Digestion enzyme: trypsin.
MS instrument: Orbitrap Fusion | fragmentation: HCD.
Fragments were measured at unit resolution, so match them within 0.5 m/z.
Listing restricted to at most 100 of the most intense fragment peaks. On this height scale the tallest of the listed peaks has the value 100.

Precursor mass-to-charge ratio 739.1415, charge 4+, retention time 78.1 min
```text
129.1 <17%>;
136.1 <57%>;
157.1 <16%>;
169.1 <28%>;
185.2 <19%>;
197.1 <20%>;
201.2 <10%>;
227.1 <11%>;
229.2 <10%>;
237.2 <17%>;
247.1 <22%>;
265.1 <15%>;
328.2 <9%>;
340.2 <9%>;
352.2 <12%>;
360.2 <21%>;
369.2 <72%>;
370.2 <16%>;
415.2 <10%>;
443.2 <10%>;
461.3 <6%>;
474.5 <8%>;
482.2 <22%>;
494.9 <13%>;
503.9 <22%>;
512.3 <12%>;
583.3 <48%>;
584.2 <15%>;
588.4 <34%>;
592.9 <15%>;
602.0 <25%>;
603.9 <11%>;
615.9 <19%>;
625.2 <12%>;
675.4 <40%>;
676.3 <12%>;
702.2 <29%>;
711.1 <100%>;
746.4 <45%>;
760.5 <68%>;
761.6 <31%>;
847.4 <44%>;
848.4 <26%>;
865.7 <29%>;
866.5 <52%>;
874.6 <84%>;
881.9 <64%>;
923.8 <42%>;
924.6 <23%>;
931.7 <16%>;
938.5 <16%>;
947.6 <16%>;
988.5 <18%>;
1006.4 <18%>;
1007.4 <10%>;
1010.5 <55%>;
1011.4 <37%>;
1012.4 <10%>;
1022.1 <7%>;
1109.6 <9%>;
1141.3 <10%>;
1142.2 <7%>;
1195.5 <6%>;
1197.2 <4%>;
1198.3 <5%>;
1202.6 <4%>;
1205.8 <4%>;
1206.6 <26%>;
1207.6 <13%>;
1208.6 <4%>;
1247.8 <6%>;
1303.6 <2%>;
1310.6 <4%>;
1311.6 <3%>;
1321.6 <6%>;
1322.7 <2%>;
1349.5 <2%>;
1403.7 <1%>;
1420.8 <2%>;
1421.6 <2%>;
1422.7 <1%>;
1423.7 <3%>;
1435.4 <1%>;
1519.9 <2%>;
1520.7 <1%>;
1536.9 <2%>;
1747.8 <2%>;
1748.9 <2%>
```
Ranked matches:
1. QAFHSAHVQPVFAVLDPVYTYTLPPR, 99%
Modified residues: none | Formula: C140H205N35O36 | Theoretical neutral mass: 2952.5286 Da | Matched intensity: 58% | Stretches of unproven order: Q1-Q9, P10-V11, P24-R26
Marked peaks: 711.1 b(13)++, 874.6 b(16)++, 369.2 y(3)+, 760.5 b(14)++, 136.1 imm. Y, 1010.5 y(8)+, 583.3 y(5)+, 746.4 y(6)+, 847.4 y(7)+, 675.4 b(12)++, 1011.4 y(8)+ M+1, 848.4 y(7)+ M+1, 1206.6 y(10)+, 602.0 b(11)++, 503.9 b(9)++, 482.2 y(4)+, 615.9 b(17)+++, 185.2 y(3)++, 1006.4 b(9)+, 370.2 y(3)+ M+1, 157.1 y(1)-H2O+, 584.2 y(5)+ M+1, 1207.6 y(10)+ M+1, 352.2 y(3)-NH3+, 625.2 b(6)-NH3+, 603.9 y(10)++, 1007.4 b(9)+ M+1, 1109.6 y(9)+, 474.5 b(13)+++, 1321.6 y(11)+, 1202.6 b(11)+, 1349.5 b(12)+, 1303.6 y(11)-H2O+, 1322.7 y(11)+ M+1, 1748.9 b(16)+ M+1, 1747.8 b(16)+, 1519.9 b(14)+, 1420.8 b(13)+, 1520.7 b(14)+ M+1, 1403.7 b(13)-NH3+